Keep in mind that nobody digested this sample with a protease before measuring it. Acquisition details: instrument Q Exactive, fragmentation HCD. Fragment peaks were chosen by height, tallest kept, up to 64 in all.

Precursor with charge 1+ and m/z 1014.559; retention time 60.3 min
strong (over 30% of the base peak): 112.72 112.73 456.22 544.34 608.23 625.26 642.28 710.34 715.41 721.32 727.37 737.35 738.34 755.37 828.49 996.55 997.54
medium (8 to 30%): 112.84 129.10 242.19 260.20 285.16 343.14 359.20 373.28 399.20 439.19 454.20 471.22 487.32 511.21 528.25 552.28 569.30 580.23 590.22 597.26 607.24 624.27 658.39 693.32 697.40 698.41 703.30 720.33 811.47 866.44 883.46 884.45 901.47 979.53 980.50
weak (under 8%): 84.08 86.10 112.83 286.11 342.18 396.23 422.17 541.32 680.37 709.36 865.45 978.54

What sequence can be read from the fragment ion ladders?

Precursor (1+) at m/z 1014.559: neutral mass 1013.552 Da.

Series: y; read from: C-terminus; start: water plus a proton (19.018):
y2 260.20: +241.18 = a gap that fits K + L/I (order open)
y3 373.28: +113.08 = L/I
y4 487.32: +114.04 = N
y5 544.34: +57.02 = G
y6 658.39: +114.05 = N
y7 715.41: +57.02 = G
y8 828.49: +113.08 = L/I
Gap between the last y ion and the whole peptide (MH+): 186.07 = a gap that fits W, or A + D, or E + G (order open)

b series read N-terminus first; origin at a proton (1.007):
b? 471.22: +470.21 = a gap of unknown composition
b? 528.25: +57.03 = G
b? 642.28: +114.03 = N
b? 755.37: +113.09 = L/I
b? 883.46: +128.09 = K
Subtracting water and the last b ion from MH+: 113.09 = L/I

These steps get as far as [186.07]LGNGNLKL, leaving the gaps open. Mass does not tell L from I, so L stands for either.

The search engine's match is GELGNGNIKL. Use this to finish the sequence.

186.07: GE, 186.064 by calculation
Calculated mass 1013.551 Da; observed 1013.552 Da.

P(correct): 0.99
Fragment ions: 84.08 imm K-17, 86.10 imm L/I, 242.19 y2-18, 260.20 y2, 285.16 int. LGN, 286.11 int. NGN, 342.18 int. LGNG, 343.14 int. GNGN, 373.28 y3, 399.20 int. NGNI, 454.20 b5-17, 471.22 b5, 487.32 y4, 511.21 b6-17, 528.25 b6, 544.34 y5, 624.27 b7-18, 625.26 b7-17, 642.28 b7, 658.39 y6, 715.41 y7, 727.37 a8, 737.35 b8-18, 738.34 b8-17, 755.37 b8, 811.47 y8-17, 828.49 y8, 865.45 b9-18, 866.44 b9-17, 883.46 b9, 996.55 parent-18, 997.54 parent-17